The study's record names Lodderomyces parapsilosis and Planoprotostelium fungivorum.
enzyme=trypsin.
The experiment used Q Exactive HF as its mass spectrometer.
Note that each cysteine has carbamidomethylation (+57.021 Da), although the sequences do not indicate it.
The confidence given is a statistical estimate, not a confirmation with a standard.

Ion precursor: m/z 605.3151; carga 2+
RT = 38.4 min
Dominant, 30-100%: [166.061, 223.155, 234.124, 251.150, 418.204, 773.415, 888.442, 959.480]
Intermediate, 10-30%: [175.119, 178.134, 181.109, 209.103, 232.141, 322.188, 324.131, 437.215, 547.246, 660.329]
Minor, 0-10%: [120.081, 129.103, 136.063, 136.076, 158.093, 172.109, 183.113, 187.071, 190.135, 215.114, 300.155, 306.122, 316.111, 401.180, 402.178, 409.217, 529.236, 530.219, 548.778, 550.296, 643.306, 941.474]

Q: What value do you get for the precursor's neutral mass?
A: With 1.00728 as the proton mass, (m/z − 1.00728) × 2 = 1208.616 Da.

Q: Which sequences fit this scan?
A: LHADILEGEGR
Confidence: very high, 99%

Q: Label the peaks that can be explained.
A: 158.093: y1-17, 175.119: y1, 181.109: int HA-28, 187.071: int AD, 209.103: int HA, 215.114: y2-17, 223.155: a2, 232.141: y2, 251.150: b2, 300.155: int ADI, 322.188: b3, 324.131: int HAD, 401.180: y4-17, 409.217: a4, 418.204: y4, 437.215: b4, 529.236: y5-18, 530.219: y5-17, 547.246: y5, 548.778: y10^2, 550.296: b5, 643.306: y6-17, 660.329: y6, 773.415: y7, 888.442: y8, 941.474: y9-18, 959.480: y9

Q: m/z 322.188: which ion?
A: The identity of the m/z 322.188 peak is b3: the first 3 residues (LHA), charge 1+.